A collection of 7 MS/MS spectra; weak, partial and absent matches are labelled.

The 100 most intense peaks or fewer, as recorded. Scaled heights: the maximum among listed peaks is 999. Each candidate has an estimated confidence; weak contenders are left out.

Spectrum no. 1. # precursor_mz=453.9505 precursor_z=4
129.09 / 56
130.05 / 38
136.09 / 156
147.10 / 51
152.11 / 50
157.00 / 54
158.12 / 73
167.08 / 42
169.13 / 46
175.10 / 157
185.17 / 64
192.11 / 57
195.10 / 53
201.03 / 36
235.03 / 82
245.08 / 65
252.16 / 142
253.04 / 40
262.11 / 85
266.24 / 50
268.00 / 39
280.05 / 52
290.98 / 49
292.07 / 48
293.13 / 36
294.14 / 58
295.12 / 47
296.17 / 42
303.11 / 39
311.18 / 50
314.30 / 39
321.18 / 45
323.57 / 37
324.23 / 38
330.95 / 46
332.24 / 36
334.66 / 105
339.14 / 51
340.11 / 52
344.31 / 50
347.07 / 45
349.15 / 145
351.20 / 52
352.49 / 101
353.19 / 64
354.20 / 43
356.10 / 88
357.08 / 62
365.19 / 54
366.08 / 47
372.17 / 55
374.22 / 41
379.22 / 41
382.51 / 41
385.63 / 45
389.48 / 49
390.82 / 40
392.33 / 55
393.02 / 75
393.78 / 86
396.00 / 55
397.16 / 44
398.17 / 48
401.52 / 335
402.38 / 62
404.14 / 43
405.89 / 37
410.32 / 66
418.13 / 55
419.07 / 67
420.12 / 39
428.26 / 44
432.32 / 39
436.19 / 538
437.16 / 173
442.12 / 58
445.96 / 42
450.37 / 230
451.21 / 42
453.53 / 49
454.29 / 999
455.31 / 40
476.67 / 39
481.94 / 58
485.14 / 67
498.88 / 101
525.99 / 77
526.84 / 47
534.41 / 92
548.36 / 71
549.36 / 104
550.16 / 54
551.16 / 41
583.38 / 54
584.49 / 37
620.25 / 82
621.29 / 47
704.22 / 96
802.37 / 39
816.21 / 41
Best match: NHSGS[Phospho]RT[Phospho]PPVALSSSR
Confidence in the match: 0.75
Alternative assignments: NHS[Phospho]GSRT[Phospho]PPVALSSSR 0.15; NHS[Phospho]GS[Phospho]RTPPVALSSSR 0.05
The fragments leave the site open.
Interpreted peaks (top candidate): y4 = 436.19 | b7-H3PO4++ = 401.52 | b8-H3PO4++ = 450.37 | y4 isotope = 437.16 | y1 = 175.10 | y3 = 349.15 | b2 = 252.16 | y5 = 549.36 | b9-H3PO4++ or y10-H3PO4++ = 498.88 | y2 = 262.11 | b2-NH3 = 235.03 | y6 = 620.25 | y1-NH3 = 158.12 | y2-NH3 = 245.08 | b3 = 339.14 | b7-H3PO4 = 802.37

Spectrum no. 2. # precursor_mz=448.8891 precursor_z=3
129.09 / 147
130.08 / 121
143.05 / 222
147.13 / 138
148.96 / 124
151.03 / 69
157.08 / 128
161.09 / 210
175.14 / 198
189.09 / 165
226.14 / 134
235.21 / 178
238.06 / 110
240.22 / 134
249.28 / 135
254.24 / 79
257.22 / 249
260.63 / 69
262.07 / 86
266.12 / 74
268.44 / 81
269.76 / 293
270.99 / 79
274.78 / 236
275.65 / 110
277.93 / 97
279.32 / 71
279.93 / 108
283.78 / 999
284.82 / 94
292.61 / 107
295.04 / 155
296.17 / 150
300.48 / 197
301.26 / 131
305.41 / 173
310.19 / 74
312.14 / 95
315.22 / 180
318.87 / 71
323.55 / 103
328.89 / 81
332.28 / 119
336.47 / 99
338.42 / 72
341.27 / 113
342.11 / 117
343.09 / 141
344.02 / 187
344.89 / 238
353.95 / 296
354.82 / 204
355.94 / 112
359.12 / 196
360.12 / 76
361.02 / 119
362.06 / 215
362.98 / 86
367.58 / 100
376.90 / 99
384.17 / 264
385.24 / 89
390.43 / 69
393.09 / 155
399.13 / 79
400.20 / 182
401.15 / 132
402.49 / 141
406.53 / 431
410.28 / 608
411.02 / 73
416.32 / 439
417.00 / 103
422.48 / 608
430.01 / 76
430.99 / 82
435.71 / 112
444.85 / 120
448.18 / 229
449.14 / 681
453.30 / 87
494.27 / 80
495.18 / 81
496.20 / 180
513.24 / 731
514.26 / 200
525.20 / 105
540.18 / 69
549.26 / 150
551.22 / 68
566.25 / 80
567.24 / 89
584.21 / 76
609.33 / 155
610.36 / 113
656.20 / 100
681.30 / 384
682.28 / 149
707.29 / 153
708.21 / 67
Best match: RRPSS[Phospho]PAPGPSR
Confidence in the match: 0.80
Alternative assignments: RRPS[Phospho]SPAPGPSR 0.15
The fragments leave the site open.
Interpreted peaks (top candidate): b5-H3PO4++ or y6-H2O++ = 283.78 | y5 = 513.24 | b3 = 410.28 | y7 = 681.30 | y5 isotope = 514.26 | y1 = 175.14 | y3 = 359.12 | y5-NH3 = 496.20 | y7 isotope = 682.28 | a1 = 129.09 | y1-H2O or b2++ = 157.08 | b9-H3PO4++ = 444.85 | y7++ or y3-H2O = 341.27 | y6++ = 292.61 | y2 = 262.07 | y4-NH3 = 399.13 | y6 = 584.21

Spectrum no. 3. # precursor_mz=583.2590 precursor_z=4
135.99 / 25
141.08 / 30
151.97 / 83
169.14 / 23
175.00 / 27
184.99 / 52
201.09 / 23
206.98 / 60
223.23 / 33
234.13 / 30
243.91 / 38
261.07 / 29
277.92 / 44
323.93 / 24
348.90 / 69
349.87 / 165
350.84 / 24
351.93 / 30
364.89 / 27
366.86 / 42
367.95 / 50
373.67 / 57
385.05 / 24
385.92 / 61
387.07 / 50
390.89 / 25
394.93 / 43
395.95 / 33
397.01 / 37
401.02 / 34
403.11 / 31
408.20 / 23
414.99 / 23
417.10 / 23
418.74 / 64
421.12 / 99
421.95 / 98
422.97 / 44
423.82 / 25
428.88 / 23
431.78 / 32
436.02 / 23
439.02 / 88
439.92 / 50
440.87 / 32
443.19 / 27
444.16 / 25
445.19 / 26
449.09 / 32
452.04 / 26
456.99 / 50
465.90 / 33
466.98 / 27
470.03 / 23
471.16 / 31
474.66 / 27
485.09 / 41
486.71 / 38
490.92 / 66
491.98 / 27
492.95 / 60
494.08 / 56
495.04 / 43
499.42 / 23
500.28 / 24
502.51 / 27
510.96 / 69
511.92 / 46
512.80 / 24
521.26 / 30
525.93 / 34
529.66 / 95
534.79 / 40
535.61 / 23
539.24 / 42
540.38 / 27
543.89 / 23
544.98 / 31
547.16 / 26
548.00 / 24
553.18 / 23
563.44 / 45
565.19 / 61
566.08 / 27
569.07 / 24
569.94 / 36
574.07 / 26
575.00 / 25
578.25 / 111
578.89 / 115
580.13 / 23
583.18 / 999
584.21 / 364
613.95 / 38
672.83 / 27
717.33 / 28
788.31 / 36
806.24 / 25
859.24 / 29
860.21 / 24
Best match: ESPRPPAAAEAPAGS[Phospho]DGEDGGRR
Confidence in the match: 0.99
Alternative assignments: n/a
Interpreted peaks: y12+++ = 418.74 | y1 = 175.00 | y4 = 445.19

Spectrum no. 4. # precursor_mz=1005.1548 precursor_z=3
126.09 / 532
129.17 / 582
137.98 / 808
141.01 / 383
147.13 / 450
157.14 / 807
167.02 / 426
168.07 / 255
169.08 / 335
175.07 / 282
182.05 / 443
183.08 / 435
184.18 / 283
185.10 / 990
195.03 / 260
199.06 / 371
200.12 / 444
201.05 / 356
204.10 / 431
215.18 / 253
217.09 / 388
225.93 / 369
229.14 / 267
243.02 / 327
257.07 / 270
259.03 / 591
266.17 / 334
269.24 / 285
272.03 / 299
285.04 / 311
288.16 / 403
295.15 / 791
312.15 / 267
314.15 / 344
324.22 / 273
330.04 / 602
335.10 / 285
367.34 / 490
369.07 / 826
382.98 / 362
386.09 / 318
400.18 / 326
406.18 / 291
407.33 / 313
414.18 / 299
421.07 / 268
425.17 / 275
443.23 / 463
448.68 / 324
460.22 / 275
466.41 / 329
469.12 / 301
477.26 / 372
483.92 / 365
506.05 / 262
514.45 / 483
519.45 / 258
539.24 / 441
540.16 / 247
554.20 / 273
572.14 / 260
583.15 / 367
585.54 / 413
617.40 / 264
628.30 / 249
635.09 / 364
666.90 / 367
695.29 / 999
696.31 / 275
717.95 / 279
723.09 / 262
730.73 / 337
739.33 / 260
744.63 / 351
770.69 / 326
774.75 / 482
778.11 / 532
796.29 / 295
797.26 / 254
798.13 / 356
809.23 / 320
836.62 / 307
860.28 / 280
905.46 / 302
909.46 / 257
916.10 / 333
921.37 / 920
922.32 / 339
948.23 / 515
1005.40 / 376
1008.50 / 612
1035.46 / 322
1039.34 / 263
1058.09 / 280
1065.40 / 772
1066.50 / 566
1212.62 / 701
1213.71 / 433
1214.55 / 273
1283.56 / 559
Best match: ALEEALSIQASPSS[Phospho]PPAAFGSPEGVGGHLR with an M+1 precursor
Confidence in the match: 0.45
Alternative assignments: ALEEALSIQAS[Phospho]PSSPPAAFGSPEGVGGHLR with an M+1 precursor 0.25; ALEEALS[Phospho]IQASPSSPPAAFGSPEGVGGHLR with an M+1 precursor 0.15; ALEEALSIQASPS[Phospho]SPPAAFGSPEGVGGHLR with an M+1 precursor 0.10
The fragments leave the site open.
Interpreted peaks (top candidate): y7 = 695.29 | b2 = 185.10 | y9 = 921.37 | a2 or y1-H2O = 157.14 | y11 = 1065.40 | y12 = 1212.62 | y10 = 1008.50 | y11 isotope = 1066.50 | y13 = 1283.56 | y16++ = 774.75 | b4 = 443.23 | y5 = 539.24 | y12 isotope = 1213.71 | y2 = 288.16 | b3 = 314.15 | y9 isotope = 922.32 | y24+++ = 796.29 | y1 = 175.07 | y3 = 425.17

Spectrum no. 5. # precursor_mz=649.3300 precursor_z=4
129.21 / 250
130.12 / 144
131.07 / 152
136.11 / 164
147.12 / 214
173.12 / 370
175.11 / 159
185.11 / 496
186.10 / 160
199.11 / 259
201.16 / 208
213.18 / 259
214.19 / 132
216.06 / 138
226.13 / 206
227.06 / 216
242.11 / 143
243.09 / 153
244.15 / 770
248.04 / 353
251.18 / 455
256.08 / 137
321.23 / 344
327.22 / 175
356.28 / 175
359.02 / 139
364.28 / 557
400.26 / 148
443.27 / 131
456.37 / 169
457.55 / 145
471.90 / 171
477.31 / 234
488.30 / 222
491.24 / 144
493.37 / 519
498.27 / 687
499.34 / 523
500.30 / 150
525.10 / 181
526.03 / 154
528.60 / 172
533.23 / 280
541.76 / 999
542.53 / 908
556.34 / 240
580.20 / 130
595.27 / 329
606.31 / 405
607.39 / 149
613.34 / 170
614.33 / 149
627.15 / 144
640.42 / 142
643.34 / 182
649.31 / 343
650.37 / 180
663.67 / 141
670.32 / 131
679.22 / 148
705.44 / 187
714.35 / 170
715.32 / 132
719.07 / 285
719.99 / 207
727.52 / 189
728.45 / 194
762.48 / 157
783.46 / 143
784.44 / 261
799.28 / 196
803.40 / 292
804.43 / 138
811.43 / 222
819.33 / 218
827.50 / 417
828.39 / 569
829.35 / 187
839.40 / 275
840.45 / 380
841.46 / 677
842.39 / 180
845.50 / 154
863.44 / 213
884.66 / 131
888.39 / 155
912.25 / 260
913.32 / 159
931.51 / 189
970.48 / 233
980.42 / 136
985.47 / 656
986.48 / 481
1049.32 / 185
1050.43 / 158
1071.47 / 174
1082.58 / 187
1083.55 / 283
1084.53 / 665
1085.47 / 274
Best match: GRWTQVLLMT[Phospho]NLNGLVTGGTEPR with an M+1 precursor
Confidence in the match: 0.75
Alternative assignments: GRWTQVLLMTNLNGLVTGGT[Phospho]EPR with an M+1 precursor 0.05; GRWT[Phospho]QVLLMTNLNGLVTGGTEPR with an M+1 precursor 0.05; GRWTQVLLMT[Phospho]NLN[Deamidated]GLVTGGTEPR 0.05
Interpreted peaks (top candidate): b7 = 841.46 | b4++ = 251.18 | b15-H3PO4++ = 840.45 | b6 = 728.45 | b7 isotope = 842.39 | y1 = 175.11 | b3 = 400.26

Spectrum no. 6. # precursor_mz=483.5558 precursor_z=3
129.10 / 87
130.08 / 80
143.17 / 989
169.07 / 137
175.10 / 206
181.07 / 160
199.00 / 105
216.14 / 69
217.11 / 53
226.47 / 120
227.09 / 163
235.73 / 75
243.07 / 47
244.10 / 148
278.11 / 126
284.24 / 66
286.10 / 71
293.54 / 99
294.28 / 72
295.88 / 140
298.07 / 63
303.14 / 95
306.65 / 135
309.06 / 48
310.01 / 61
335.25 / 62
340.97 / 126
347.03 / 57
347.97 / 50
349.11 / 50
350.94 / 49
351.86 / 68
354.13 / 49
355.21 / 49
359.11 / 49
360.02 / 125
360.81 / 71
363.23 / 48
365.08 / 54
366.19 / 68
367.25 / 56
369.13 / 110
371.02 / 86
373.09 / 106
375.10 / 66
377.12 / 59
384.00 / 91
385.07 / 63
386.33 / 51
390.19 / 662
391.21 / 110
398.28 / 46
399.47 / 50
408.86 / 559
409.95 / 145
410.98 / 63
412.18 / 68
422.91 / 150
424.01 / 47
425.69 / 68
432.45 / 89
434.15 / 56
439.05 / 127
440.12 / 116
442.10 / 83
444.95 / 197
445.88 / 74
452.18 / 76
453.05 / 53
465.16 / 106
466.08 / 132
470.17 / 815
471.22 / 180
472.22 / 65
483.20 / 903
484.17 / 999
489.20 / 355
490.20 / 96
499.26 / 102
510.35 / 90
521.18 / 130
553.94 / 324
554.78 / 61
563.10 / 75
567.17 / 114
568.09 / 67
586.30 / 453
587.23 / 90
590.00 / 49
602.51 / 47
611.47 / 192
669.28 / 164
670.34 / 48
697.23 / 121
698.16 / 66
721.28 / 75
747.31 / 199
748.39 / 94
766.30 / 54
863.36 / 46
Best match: EDSRPPT[Phospho]PVSQR
Confidence in the match: 0.90
Alternative assignments: EDS[Phospho]RPPTPVSQR 0.10
The fragments leave the site open.
Interpreted peaks (top candidate): b4-H2O = 470.17 | y3 = 390.19 | y5 = 586.30 | y4 = 489.20 | y10-H3PO4++ = 553.94 | y1 = 175.10 | y11-H3PO4++ = 611.47 | b4-H2O isotope = 471.22 | b2-H2O = 227.09 | b5-H2O = 567.17 | y3 isotope = 391.21 | y4 isotope = 490.20 | y2 = 303.14 | y6++ or y7-H3PO4++ = 384.00 | y5 isotope = 587.23 | y9-H3PO4++ = 510.35 | y7-H3PO4 = 766.30

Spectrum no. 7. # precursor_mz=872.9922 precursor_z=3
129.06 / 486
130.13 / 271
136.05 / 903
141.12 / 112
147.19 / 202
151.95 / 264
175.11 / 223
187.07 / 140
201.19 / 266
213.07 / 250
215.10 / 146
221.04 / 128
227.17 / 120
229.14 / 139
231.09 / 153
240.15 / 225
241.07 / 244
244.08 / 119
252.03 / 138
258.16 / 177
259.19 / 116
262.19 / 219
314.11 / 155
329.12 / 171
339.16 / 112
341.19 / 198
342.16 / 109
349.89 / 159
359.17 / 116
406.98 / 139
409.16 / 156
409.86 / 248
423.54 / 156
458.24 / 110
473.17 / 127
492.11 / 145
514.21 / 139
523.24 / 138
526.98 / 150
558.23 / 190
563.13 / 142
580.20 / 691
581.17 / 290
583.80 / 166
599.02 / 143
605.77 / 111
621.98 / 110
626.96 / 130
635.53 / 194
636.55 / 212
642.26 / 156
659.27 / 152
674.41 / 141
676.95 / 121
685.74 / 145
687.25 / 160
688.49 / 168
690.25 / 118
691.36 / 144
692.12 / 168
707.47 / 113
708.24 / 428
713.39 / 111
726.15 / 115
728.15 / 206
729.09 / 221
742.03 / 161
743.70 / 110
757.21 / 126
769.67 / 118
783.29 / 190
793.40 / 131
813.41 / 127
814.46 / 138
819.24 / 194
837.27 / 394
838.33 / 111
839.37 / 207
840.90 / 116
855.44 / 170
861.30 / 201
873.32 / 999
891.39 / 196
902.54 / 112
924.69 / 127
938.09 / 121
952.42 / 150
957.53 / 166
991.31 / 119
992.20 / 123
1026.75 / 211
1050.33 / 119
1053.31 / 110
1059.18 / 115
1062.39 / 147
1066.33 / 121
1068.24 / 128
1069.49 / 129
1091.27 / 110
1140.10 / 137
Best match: unidentified

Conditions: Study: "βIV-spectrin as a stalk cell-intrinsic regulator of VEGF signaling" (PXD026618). Biological source: Mus musculus. Cell lysates in-gel digested with trypsin or in-solution digested with sequential TiO2/Fe-NTA phosphopeptide enrichment (n=3 per group); nanoLC-ESI-MS/MS positive mode on Orbitrap Fusion Lumos; Mascot/Scaffold search, Progenesis label-free quantification. Mass spectrometer: Orbitrap Fusion Lumos. The fragment scans are low resolution (about ±0.5 m/z).